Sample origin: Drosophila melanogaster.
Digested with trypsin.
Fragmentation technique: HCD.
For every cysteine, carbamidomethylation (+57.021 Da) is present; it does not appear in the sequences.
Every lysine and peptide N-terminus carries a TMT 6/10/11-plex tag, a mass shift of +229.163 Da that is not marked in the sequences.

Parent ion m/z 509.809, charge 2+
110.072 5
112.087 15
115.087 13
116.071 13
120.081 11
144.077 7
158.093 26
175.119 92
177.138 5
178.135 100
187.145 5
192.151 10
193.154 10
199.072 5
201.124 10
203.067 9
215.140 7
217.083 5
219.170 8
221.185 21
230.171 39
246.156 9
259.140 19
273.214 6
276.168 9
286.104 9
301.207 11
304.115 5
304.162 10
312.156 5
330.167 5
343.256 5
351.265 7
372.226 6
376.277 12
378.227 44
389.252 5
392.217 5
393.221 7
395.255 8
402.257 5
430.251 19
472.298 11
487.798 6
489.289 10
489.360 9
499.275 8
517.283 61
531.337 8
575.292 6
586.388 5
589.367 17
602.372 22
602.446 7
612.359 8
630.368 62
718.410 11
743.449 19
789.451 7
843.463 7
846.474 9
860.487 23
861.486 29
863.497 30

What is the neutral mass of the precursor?
Neutral mass: 1017.603 Da; formula: (m/z − 1.00728) × 2.

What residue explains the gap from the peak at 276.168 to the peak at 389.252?
Gap of 113.084 observed, consistent with residue mass 113.084 for leucine or isoleucine (L/I).

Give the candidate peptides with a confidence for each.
{"AESLLTR": 0.99}

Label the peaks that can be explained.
{"175.12": "y1 +R", "276.17": "y2 +T", "389.25": "y3 +L", "589.37": "y5 +SL", "718.41": "y6 +E", "301.21": "b1 +A", "430.25": "b2 +E", "517.28": "b3 +S", "630.37": "b4 +L", "743.45": "b5 +L", "158.09": "y1-NH3", "259.14": "y2-NH3", "372.23": "y3-NH3", "499.28": "b3-H2O", "612.36": "b4-H2O", "273.21": "a1", "402.26": "a2", "489.29": "a3", "602.37": "a4", "312.16": "int ESL-H2O", "330.17": "int ESL", "112.09": "immonium R-NH3", "230.17": "whole tag"}

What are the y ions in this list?
y1, y2, y3, y5 and y6.